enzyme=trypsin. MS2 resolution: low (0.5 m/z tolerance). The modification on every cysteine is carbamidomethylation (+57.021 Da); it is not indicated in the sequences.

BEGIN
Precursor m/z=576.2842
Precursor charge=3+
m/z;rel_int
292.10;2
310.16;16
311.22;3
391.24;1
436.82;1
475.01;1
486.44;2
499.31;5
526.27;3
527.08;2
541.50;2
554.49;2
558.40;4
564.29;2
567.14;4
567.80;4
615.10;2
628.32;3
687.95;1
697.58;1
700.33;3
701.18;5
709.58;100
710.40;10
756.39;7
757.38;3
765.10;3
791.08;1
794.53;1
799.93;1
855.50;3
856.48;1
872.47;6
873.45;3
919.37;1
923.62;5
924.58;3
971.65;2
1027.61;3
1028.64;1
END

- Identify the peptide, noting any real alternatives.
  RLNDEQVGDFKDYK
How sure: 99%

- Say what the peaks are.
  {"310.16": "y2", "486.44": "y8++", "499.31": "b4", "628.32": "b5", "709.58": "b12++", "756.39": "b6", "757.38": "b6 iso1", "855.50": "b7", "856.48": "b7 iso1", "872.47": "y7", "873.45": "y7 iso1", "1027.61": "b9", "1028.64": "b9 iso1"}

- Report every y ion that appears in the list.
  y2, y7 and y8.

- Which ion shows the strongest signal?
  The ion at m/z 709.58 is b12++, corresponding to the first 12 residues (RLNDEQVGDFKD), charge 2+.

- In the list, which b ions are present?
  b4, b5, b6, b7, b9 and b12.

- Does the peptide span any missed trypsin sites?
  Yes; the enzyme missed 2, after R1 and K11.